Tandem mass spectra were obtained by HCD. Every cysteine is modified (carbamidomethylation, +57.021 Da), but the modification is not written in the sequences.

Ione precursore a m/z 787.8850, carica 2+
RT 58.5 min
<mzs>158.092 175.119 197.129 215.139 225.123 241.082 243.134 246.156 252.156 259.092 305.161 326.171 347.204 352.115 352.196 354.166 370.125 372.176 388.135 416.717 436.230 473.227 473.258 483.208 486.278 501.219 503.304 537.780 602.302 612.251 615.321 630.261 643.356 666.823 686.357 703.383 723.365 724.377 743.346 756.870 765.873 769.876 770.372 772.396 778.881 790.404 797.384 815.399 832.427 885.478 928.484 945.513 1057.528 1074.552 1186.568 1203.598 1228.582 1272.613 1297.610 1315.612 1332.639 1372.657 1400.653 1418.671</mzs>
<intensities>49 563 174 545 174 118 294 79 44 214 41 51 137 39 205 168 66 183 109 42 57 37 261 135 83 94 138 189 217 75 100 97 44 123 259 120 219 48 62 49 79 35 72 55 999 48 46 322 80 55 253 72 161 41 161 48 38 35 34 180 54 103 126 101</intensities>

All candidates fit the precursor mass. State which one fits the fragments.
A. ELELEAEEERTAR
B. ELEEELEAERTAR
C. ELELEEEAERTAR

Answer: B
Looking at matched b and y ions, we get 13 for A, 23 for B and 18 for C.

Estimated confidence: 0.99
Interpreted peaks:
175.119  y1+ +R
246.156  y2+ +A
347.204  y3+ +T
503.304  y4+ +R
703.383  y6+ +AE
352.196  y6++
832.427  y7+ +E
416.717  y7++
945.513  y8+ +L
473.258  y8++
1074.552  y9+ +E
537.780  y9++
1203.598  y10+ +E
602.302  y10++
1332.639  y11+ +E
666.823  y11++
723.365  y12++ +L
243.134  b2+ +EL
372.176  b3+ +E
501.219  b4+ +E
630.261  b5+ +E
743.346  b6+ +L
1400.653  b12+
158.092  y1-NH3+
486.278  y4-NH3+
615.321  y5-NH3+
686.357  y6-NH3+
815.399  y7-NH3+
928.484  y8-NH3+
1057.528  y9-NH3+
1186.568  y10-NH3+
1315.612  y11-NH3+
225.123  b2-H2O+
354.166  b3-H2O+
483.208  b4-H2O+
612.251  b5-H2O+
215.139  a2+
473.227  a4+
1372.657  a12+
778.881  precursor-H2O++
241.082  int(EE-H2O)
259.092  int(EE)
370.125  int(EEE-H2O)
388.135  int(EEE)